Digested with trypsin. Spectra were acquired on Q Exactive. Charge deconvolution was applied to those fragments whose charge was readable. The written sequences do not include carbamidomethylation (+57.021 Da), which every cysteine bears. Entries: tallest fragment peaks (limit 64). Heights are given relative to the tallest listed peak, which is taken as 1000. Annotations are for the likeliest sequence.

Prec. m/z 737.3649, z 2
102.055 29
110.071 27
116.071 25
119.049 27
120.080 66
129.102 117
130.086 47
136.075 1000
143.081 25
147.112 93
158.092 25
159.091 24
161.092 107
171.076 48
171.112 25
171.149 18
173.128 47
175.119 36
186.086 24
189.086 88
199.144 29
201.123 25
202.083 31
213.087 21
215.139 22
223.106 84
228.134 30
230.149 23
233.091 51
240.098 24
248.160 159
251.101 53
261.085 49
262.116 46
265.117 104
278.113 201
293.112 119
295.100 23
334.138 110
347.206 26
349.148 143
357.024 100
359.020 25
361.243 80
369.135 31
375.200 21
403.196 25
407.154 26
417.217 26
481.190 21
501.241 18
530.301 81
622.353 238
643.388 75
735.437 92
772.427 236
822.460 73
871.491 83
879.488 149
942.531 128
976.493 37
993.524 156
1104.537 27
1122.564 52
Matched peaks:
ion	m/z
E immonium	102.055
F immonium	120.080
y1-H2O	129.102
y1-NH3	130.086
Y immonium	136.075
y1	147.112
a2	161.092
b2-H2O	171.076
internal-IG	171.112
internal-SI-CO	173.128
b2	189.086
internal-SI	201.123
internal-IT	215.139
internal-SY-CO	223.106
internal-IGG	228.134
y2-H2O	230.149
internal-SY-H2O	233.091
y2	248.160
internal-SY	251.101
internal-GGF	262.116
internal-YE-CO	265.117
internal-YE	293.112
b3-H2O	334.138
y3	361.243
internal-IGGF	375.200
internal-YEN	407.154
b4	481.190
y6	622.353
y7	735.437
y8	822.460
y9	879.488
y10	993.524
y11	1122.564
Peptide call: TSYENGSIGGFITK (confidence 0.99)
Intensity explained: 67%
Bonds covered: 10 of 13
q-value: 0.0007